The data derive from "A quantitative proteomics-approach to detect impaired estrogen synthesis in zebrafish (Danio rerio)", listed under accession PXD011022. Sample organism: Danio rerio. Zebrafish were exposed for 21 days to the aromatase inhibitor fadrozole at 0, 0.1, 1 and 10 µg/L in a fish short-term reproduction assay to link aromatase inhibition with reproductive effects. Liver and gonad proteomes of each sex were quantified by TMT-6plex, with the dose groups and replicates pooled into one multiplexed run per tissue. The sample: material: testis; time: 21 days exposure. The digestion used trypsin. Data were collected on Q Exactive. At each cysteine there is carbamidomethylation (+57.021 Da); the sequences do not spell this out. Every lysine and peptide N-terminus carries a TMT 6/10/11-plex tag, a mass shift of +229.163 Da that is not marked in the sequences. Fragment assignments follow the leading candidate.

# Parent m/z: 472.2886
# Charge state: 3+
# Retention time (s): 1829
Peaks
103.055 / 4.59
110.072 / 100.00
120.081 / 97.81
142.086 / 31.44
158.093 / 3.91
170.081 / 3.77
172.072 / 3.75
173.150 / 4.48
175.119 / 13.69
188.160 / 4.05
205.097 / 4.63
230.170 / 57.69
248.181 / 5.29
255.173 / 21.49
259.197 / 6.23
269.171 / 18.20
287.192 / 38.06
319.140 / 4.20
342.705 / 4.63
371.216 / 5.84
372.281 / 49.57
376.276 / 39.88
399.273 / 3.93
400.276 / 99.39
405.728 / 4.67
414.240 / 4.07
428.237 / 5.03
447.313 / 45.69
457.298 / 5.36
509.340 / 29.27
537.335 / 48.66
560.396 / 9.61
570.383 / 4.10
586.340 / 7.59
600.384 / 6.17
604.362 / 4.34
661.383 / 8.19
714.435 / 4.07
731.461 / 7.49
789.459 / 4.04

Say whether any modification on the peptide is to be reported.
No, there is none to report.

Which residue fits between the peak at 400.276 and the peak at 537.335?
The gap is 137.059, which matches histidine (H), residue mass 137.059.

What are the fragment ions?
- y(1) +K, 376.276
- y(2) +A, 447.313
- y(3) +L, 560.396
- y(5) +GN, 731.461
- b(1) +G, 287.192
- b(2) +L, 400.276
- b(3) +H, 537.335
- b(3)(2+), 269.171
- b(4)(2+) +F, 342.705
- b(5)(2+) +G, 371.216
- b(6)(2+) +N, 428.237
- y(5)-NH3, 714.435
- a(1), 259.197
- a(2), 372.281
- a(3), 509.340
- int(GN), 172.072
- int(FG), 205.097
- int(FGN), 319.140
- imm(H), 110.072
- imm(F), 120.081
- whole tag, 230.170

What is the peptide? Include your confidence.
{"GLHFGNLAK": "99%"}